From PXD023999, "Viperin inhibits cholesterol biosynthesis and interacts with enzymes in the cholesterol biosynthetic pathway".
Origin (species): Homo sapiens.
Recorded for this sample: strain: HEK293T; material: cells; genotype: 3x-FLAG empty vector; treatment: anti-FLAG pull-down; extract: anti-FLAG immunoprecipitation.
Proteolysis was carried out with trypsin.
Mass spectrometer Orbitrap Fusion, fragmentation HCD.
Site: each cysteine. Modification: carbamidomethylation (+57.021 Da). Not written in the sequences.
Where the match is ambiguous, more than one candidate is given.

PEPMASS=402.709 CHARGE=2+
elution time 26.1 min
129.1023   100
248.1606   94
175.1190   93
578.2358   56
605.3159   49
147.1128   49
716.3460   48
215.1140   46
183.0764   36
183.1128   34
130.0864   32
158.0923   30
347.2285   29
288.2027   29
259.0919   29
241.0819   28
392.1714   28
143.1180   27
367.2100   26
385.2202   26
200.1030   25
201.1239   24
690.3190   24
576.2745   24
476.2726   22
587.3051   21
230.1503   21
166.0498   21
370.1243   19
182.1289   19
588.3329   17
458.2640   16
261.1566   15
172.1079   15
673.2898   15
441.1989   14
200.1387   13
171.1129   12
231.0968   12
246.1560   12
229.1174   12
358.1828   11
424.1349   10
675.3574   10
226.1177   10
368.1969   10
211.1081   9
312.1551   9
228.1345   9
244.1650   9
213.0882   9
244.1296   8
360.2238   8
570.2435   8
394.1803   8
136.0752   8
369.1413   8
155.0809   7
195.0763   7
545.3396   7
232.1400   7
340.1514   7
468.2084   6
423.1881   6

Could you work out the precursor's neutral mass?
A neutral mass of 803.403 Da follows from (m/z − 1.00728) × 2.

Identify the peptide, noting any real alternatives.
AQEEVTK [secure]

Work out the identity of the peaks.
129.1023 = y1-H2O, 130.0864 = y1-NH3, 147.1128 = y1, 172.1079 = a2, 183.0764 = b2-NH3, 200.1030 = b2, 230.1503 = y2-H2O, 248.1606 = y2, 347.2285 = y3, 358.1828 = y6-H2O²⁺, 458.2640 = y4-H2O, 476.2726 = y4, 587.3051 = y5-H2O, 605.3159 = y5, 716.3460 = y6-NH3

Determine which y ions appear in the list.
y1, y2, y3, y4 and y5.

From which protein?
Structural maintenance of chromosomes protein 2 (SMC2, O95347), residues 871 to 877.

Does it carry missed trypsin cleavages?
It has none.